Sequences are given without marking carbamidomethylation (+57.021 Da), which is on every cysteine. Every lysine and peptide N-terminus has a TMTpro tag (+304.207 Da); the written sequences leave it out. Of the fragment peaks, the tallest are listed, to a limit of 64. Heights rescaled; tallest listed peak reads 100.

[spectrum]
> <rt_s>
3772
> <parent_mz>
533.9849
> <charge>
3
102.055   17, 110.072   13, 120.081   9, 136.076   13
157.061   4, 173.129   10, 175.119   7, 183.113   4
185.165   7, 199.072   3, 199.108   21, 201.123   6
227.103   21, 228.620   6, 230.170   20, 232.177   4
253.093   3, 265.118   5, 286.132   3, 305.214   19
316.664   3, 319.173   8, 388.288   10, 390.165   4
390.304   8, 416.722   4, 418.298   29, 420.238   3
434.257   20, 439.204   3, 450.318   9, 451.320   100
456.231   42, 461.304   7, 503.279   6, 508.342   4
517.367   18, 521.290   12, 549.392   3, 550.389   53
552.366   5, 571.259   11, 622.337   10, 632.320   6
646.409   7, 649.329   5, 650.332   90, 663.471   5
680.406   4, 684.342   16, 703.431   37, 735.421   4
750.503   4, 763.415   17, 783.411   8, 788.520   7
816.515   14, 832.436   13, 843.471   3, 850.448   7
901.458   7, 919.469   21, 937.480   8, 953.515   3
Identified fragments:
451.32,y1 +K
550.39,y2 +V
663.47,y3 +L
750.50,y4 +S
434.26,b1 +E
521.29,b2 +S
650.33,b3 +E
763.42,b4 +L
850.45,b5 +S
937.48,b6 +S
503.28,b2-H2O
632.32,b3-H2O
832.44,b5-H2O
919.47,b6-H2O
622.34,a3
735.42,a4
173.13,int. LS-CO
183.11,int. LS-H2O
201.12,int. LS
102.06,immonium E
305.21,tag ion
Matches:
  ESELSSLVK [0.99]
Mass error: -3.0 ppm | Bond coverage: 8 of 8 | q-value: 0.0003 | Observed mass: 1598.933 Da | Order taken from the database: none

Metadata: Sampled organism(s): Arabidopsis thaliana. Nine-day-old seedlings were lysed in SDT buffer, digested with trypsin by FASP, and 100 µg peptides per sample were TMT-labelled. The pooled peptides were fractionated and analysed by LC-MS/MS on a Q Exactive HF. Experimental condition: material: seedlings; medium: MS solid medium. The protein sample was treated with trypsin for digestion. Tandem mass spectra were obtained on Q Exactive HF by means of HCD fragmentation.